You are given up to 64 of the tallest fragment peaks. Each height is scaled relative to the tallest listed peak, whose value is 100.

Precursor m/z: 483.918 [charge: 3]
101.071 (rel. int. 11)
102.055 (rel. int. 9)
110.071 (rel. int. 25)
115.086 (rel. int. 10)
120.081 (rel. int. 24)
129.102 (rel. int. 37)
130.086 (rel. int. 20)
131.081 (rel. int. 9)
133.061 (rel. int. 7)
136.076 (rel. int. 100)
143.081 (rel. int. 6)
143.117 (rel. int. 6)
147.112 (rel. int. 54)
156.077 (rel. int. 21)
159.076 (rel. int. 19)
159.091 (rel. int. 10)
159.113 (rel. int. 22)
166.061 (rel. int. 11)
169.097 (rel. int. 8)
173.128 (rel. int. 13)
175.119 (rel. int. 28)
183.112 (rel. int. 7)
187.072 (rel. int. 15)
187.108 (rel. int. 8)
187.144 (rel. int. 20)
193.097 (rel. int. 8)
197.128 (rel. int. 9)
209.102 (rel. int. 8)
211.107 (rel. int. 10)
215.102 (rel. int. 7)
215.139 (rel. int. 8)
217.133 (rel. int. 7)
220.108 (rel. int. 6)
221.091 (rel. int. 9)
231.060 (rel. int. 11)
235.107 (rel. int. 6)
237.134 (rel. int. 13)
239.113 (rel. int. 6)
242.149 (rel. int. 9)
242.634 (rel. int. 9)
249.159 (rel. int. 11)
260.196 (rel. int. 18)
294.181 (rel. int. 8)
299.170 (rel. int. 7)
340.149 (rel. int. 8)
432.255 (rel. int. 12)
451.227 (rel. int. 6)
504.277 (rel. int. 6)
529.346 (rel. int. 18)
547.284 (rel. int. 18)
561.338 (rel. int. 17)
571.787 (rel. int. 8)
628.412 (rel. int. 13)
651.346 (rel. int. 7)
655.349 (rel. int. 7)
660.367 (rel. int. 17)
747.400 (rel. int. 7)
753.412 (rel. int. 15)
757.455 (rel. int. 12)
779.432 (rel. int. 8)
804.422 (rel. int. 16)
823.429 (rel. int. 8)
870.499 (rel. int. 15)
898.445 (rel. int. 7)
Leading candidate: VHAPFWEVHATR
ID confidence: fairly high
Elemental formula: C68H96N20O16
Calculated mass: 1448.7313 Da
Bonds covered: 5 of 11
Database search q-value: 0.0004
Order not fixed by the main ion series: V1-H2, P4-F5, W6-V8, H9-T11
Identified fragments:
101.071 (rel. int. 11) ?
102.055 (rel. int. 9) imm. E
110.071 (rel. int. 25) imm. H
115.086 (rel. int. 10) ?
120.081 (rel. int. 24) imm. F
129.102 (rel. int. 37) ?
130.086 (rel. int. 20) ?
131.081 (rel. int. 9) ?
133.061 (rel. int. 7) ?
136.076 (rel. int. 100) ?
143.081 (rel. int. 6) ?
143.117 (rel. int. 6) ?
147.112 (rel. int. 54) ?
156.077 (rel. int. 21) ?
159.076 (rel. int. 19) ?
159.091 (rel. int. 10) imm. W
159.113 (rel. int. 22) ?
166.061 (rel. int. 11) ?
169.097 (rel. int. 8) ?
173.128 (rel. int. 13) ?
175.119 (rel. int. 28) y1
183.112 (rel. int. 7) ?
187.072 (rel. int. 15) ?
187.108 (rel. int. 8) ?
187.144 (rel. int. 20) ?
193.097 (rel. int. 8) ?
197.128 (rel. int. 9) ?
209.102 (rel. int. 8) ?
211.107 (rel. int. 10) ?
215.102 (rel. int. 7) ?
215.139 (rel. int. 8) ?
217.133 (rel. int. 7) ?
220.108 (rel. int. 6) ?
221.091 (rel. int. 9) ?
231.060 (rel. int. 11) ?
235.107 (rel. int. 6) ?
237.134 (rel. int. 13) b2
239.113 (rel. int. 6) ?
242.149 (rel. int. 9) ?
242.634 (rel. int. 9) y4++
249.159 (rel. int. 11) ?
260.196 (rel. int. 18) ?
294.181 (rel. int. 8) ?
299.170 (rel. int. 7) ?
340.149 (rel. int. 8) ?
432.255 (rel. int. 12) ?
451.227 (rel. int. 6) ?
504.277 (rel. int. 6) ?
529.346 (rel. int. 18) ?
547.284 (rel. int. 18) ?
561.338 (rel. int. 17) ?
571.787 (rel. int. 8) y9++
628.412 (rel. int. 13) ?
651.346 (rel. int. 7) ?
655.349 (rel. int. 7) ?
660.367 (rel. int. 17) ?
747.400 (rel. int. 7) ?
753.412 (rel. int. 15) ?
757.455 (rel. int. 12) ?
779.432 (rel. int. 8) ?
804.422 (rel. int. 16) ?
823.429 (rel. int. 8) ?
870.499 (rel. int. 15) ?
898.445 (rel. int. 7) y7

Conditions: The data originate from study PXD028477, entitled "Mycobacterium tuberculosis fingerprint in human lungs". The study's record names Homo sapiens and Mycobacterium tuberculosis H37Rv. Experimental condition: material: exhaled breath condensate; extract: total protein, trypsin digest. Enzyme: trypsin. Data acquired on Q Exactive HF-X.